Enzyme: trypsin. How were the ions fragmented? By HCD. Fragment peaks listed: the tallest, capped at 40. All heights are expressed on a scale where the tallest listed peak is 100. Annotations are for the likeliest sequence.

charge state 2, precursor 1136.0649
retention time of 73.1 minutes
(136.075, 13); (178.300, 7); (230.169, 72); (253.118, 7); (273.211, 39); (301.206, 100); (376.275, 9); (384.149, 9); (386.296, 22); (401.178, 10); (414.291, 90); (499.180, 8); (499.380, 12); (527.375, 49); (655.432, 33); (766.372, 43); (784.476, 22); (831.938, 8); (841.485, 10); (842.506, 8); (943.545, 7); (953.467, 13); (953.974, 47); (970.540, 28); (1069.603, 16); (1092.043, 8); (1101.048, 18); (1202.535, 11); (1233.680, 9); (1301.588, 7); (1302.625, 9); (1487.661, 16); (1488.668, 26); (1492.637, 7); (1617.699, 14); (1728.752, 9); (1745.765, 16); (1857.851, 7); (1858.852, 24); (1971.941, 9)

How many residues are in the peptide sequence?
18 residues in total.

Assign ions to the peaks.
136.08 (Imm-Y), 230.17 (intact tag), 253.12 (y2), 273.21 (a1), 301.21 (b1), 386.30 (a2), 401.18 (internal-DRE), 414.29 (b2), 499.38 (a3), 527.38 (b3), 655.43 (b4), 766.37 (y6), 784.48 (b5), 953.47 (b15^2), 970.54 (b7), 1069.60 (b8), 1202.54 (y10), 1301.59 (y11), 1487.66 (y13), 1488.67 (y13 isotope), 1857.85 (y16)

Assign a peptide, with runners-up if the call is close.
[+229.1629]-ALLQEGEVYSADREDLYA, probability 99%

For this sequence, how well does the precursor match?
A theoretical m/z of 1136.0707 puts the error at -5.1 ppm.

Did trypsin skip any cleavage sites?
It contains 1, located after R13.

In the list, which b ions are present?
b1, b2, b3, b4, b5, b7, b8 and b15.